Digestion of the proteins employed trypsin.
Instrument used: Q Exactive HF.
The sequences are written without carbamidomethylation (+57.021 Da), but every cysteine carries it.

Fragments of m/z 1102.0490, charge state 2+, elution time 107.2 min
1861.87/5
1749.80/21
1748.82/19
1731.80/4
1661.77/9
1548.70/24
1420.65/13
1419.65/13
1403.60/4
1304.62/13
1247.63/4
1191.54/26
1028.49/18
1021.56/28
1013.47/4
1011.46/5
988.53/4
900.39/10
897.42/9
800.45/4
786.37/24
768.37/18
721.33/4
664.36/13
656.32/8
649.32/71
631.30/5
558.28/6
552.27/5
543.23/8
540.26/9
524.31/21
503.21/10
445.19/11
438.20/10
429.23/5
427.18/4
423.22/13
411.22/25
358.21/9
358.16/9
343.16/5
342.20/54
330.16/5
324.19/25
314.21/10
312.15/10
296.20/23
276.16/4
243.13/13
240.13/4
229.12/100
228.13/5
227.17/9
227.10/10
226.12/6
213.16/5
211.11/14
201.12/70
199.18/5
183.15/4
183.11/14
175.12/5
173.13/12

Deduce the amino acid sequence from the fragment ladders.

The precursor is at m/z 1102.0490, its charge is 2+, and its neutral mass is 2202.083 Da.

y ladder (C-terminus first), start = water + proton (19.018):
y2 276.16: +257.14 = a mass that would fit E + K, or R + T
y3 423.22: +147.06 = F
y4 552.27: +129.05 = E
y5 649.32: +97.05 = P
y6 786.37: +137.05 = H
y8 1028.49: +242.12 = a mass that would fit E + L/I, or K + N, or N + Q
y9 1191.54: +163.05 = Y
y10 1304.62: +113.08 = L/I
y11 1419.65: +115.03 = D
y12 1548.70: +129.05 = E
y13 1661.77: +113.07 = L/I
y14 1748.82: +87.05 = S
Last y ion to MH+: 454.27 = residues left unassigned

b-ion ladder, read starting at the N-terminus, from a single proton (1.007):
b2 229.12: +228.11 = a mass that would fit D + L/I, or E + V, or M + P
b3 342.20: +113.08 = L/I

Given the precursor mass, the b ion at 342.20 and the y ion at 1748.82 break bonds that are 113.08 apart: L/I

So far the sequence reads {228.11}LLSLEDLY{242.12}HPEF{257.14}, with masses in place of the unread parts. Read L as L or I.

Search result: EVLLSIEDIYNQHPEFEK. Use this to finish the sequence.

The gap of 228.11 is EV, calculated 228.111.
The gap of 242.12 is NQ, calculated 242.102.
The gap of 257.14 is EK, calculated 257.138.
Calculated mass 2202.084 Da; observed 2202.083 Da.

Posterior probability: 99%
Labelled peaks: 199.18 int. LL-CO | 201.12 a2 | 211.11 b2-H2O | 213.16 int. VL | 227.10 int. PE | 227.17 int. LL | 229.12 b2 | 243.13 int. IE | 276.16 y2 | 312.15 int. SIE-H2O | 314.21 a3 | 324.19 b3-H2O | 330.16 int. SIE | 342.20 b3 | 358.16 int. IED | 423.22 y3 | 445.19 int. SIED | 503.21 int. PEFE | 524.31 b5-H2O | 543.23 int. YNQH | 552.27 y4 | 631.30 y5-H2O | 649.32 y5 | 768.37 y6-H2O | 786.37 y6 | 897.42 y7-NH3 | 1011.46 y8-NH3 | 1028.49 y8 | 1191.54 y9 | 1304.62 y10 | 1419.65 y11 | 1420.65 y11+i | 1548.70 y12 | 1661.77 y13 | 1731.80 y14-NH3 | 1748.82 y14 | 1861.87 y15